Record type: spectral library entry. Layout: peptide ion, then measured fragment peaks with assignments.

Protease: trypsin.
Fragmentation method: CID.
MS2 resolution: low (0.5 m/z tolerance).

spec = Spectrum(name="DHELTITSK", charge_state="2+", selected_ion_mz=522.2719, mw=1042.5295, mz_values=[235.16, 236.13, 253.14, 254.20, 263.10, 335.21, 364.26, 382.18, 393.19, 407.28, 448.29, 464.99, 495.49, 504.61, 505.36, 513.48, 514.32, 515.79, 549.30, 662.35, 663.44, 691.31, 709.36, 773.33, 791.43, 792.37], intensity_values=[2, 1, 15, 1, 1, 2, 2, 6, 2, 2, 1, 16, 4, 24, 6, 100, 3, 1, 3, 8, 2, 2, 1, 1, 19, 8], annotation=["b2-H2O", "", "b2", "", "", "y3", "", "b3", "", "", "", "y8 2+", "", "", "", "precursor-H2O 2+", "", "", "y5", "y6", "y6 isotope", "b6-H2O", "b6", "", "y7", ""])
ID confidence: confident

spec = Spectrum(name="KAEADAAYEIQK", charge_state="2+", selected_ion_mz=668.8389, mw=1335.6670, mz_values=[258.14, 275.34, 279.13, 293.08, 295.13, 388.33, 392.17, 408.10, 468.30, 497.32, 502.34, 515.28, 517.27, 520.66, 521.31, 523.22, 529.99, 573.23, 586.28, 587.43, 618.49, 633.41, 634.23, 636.36, 640.54, 650.47, 651.37, 652.39, 657.37, 659.62, 660.40, 680.45, 681.49, 701.39, 702.47, 751.44, 806.39, 807.52, 816.43, 817.46, 820.50, 821.48, 822.44, 823.46, 835.45, 836.40, 929.51, 937.51, 938.52, 949.47, 950.52, 1008.48, 1009.57, 1058.71, 1061.64, 1062.51, 1063.60, 1119.85, 1137.72, 1138.61, 1190.59, 1191.61, 1208.74, 1209.59], intensity_values=[23, 11, 14, 12, 10, 24, 12, 22, 10, 10, 27, 40, 18, 15, 14, 16, 48, 24, 17, 13, 13, 11, 10, 24, 10, 54, 85, 15, 21, 74, 93, 25, 11, 26, 12, 43, 19, 10, 40, 18, 29, 9, 76, 28, 15, 11, 17, 44, 18, 75, 28, 52, 18, 11, 22, 67, 27, 14, 58, 32, 44, 34, 100, 44], annotation=["y2-NH3", "y2", "", "", "", "y3", "", "", "", "b5-H2O", "", "b5", "y4", "", "", "", "", "", "b6", "", "", "", "", "", "", "", "", "", "b7", "precursor-H2O 2+", "", "y5", "y5 isotope", "", "", "y6", "", "", "", "", "b8", "b8 isotope", "y7", "y7 isotope", "", "", "", "y8", "y8 isotope", "b9", "b9 isotope", "y9", "y9 isotope", "", "", "b10", "b10 isotope", "", "y10", "y10 isotope", "b11", "b11 isotope", "y11", "y11 isotope"])
ID confidence: confident

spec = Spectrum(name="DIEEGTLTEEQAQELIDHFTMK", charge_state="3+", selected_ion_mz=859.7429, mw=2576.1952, mz_values=[358.05, 487.17, 488.29, 511.97, 526.38, 544.20, 567.54, 609.19, 627.27, 645.23, 646.35, 663.38, 666.92, 730.79, 740.32, 741.25, 758.30, 759.30, 766.06, 771.99, 777.94, 779.23, 783.96, 795.63, 823.22, 833.48, 839.16, 841.34, 842.29, 843.12, 848.06, 851.15, 852.01, 853.88, 891.55, 892.61, 901.55, 910.64, 911.56, 958.22, 959.12, 967.22, 968.26, 970.39, 988.28, 1009.04, 1017.54, 1018.25, 1036.94, 1037.59, 1046.29, 1092.79, 1093.57, 1101.71, 1102.51, 1110.88, 1133.50, 1157.28, 1158.01, 1165.95, 1166.72, 1174.91, 1175.62, 1176.74], intensity_values=[5, 8, 1, 1, 2, 2, 2, 1, 4, 10, 2, 2, 1, 2, 15, 3, 15, 3, 2, 30, 53, 2, 60, 19, 2, 1, 1, 11, 6, 1, 53, 17, 3, 22, 2, 1, 3, 100, 6, 4, 1, 52, 3, 3, 2, 4, 19, 11, 12, 21, 91, 2, 1, 34, 8, 69, 1, 5, 1, 17, 37, 38, 73, 1], annotation=["b3", "b4", "b4 isotope", "", "", "b5", "", "", "b6-H2O", "", "", "", "", "", "b7-H2O", "b7-H2O isotope", "b7", "b7 isotope", "", "", "", "", "y20 3+", "y13 2+", "", "", "", "b8-H2O", "b8-H2O isotope", "", "", "y14-H2O 2+", "", "precursor-H2O 3+", "", "", "y15-H2O 2+", "y15 2+", "", "", "", "y16 2+", "", "b9-H2O", "b9", "", "y17 2+ or b18-H2O 2+", "", "y18-H2O 2+", "", "y18 2+", "", "", "", "", "y19 2+", "", "", "", "y20-H2O 2+", "", "y20 2+", "", ""])
ID confidence: confident

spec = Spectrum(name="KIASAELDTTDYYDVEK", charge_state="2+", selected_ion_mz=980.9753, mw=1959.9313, mz_values=[375.33, 503.38, 600.38, 618.36, 653.29, 700.31, 713.38, 781.49, 816.27, 817.41, 828.48, 829.41, 845.62, 889.21, 931.44, 944.47, 945.46, 963.25, 964.05, 971.93, 972.62, 1017.39, 1018.31, 1030.48, 1032.39, 1059.41, 1060.37, 1133.37, 1134.41, 1145.47, 1146.50, 1160.38, 1161.54, 1248.41, 1249.48, 1261.49, 1262.46, 1308.40, 1343.29, 1361.46, 1362.46, 1376.43, 1377.48, 1458.43, 1459.49, 1471.53, 1472.51, 1489.57, 1490.58, 1491.67, 1561.41, 1586.55, 1587.49, 1648.49, 1649.62, 1668.41, 1685.43, 1686.58, 1687.47, 1719.50, 1720.57, 1814.54, 1815.56, 1832.65], intensity_values=[9, 20, 13, 9, 8, 15, 19, 8, 52, 15, 37, 8, 13, 37, 9, 51, 20, 25, 10, 74, 100, 20, 10, 9, 10, 11, 8, 45, 22, 38, 19, 17, 7, 35, 15, 35, 16, 9, 7, 26, 16, 30, 22, 17, 9, 15, 9, 19, 22, 11, 10, 24, 13, 11, 8, 10, 13, 27, 11, 14, 13, 11, 11, 9], annotation=["", "", "b6", "", "y5", "", "b7", "y13 2+", "y6", "y6 isotope", "b8", "b8 isotope", "", "", "y7", "", "", "", "", "precursor-H2O 2+", "", "", "", "b10", "y8", "", "", "y9", "y9 isotope", "b11", "b11 isotope", "", "", "y10", "y10 isotope", "", "", "b12", "", "y11", "y11 isotope", "", "", "", "", "b13", "", "", "y12", "y12 isotope", "", "b14", "b14 isotope", "y14", "y14 isotope", "", "", "", "", "", "", "", "", "y16"])
ID confidence: confident